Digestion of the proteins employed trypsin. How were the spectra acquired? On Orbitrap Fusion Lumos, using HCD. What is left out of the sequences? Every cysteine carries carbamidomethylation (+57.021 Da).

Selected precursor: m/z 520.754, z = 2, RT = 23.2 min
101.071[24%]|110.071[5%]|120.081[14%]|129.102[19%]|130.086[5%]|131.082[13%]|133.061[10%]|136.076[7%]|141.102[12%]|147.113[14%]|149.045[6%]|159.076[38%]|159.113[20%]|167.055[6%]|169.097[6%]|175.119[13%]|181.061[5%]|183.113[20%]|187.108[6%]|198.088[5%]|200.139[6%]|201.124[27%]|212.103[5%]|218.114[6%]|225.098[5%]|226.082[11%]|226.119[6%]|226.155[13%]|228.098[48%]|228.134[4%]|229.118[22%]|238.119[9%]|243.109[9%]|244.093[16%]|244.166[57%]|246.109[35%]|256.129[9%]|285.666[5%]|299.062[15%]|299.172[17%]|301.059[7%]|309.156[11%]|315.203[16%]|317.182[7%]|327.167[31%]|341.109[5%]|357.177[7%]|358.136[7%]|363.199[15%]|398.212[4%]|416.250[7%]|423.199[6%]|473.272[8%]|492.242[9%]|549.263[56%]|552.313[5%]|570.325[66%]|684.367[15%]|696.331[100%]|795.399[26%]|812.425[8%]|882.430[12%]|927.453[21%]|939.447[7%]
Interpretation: TGSVFGESTR
Probability correct: 0.99
Other possibilities: none in contention
Mods: none | Chemical formula: C43H69N13O17 | Monoisotopic mass: 1039.4934 Da | Backbone bonds with an ion: 8 of 9 | Neutral mass: 1039.493 Da | Stretches of unproven order: S8-T9
Peaks accounted for:
  175.119 y1
  363.199 y3
  696.331 y6
  795.399 y7
  882.430 y8
  939.447 y9
  159.076 b2
  246.109 b3
  492.242 b5
  549.263 b6
  228.098 b3-H2O
  327.167 b4-H2O
  131.082 a2
  218.114 a3
  159.113 SV-CO internal
  169.097 SV-H2O internal
  187.108 SV internal
  120.081 Imm-F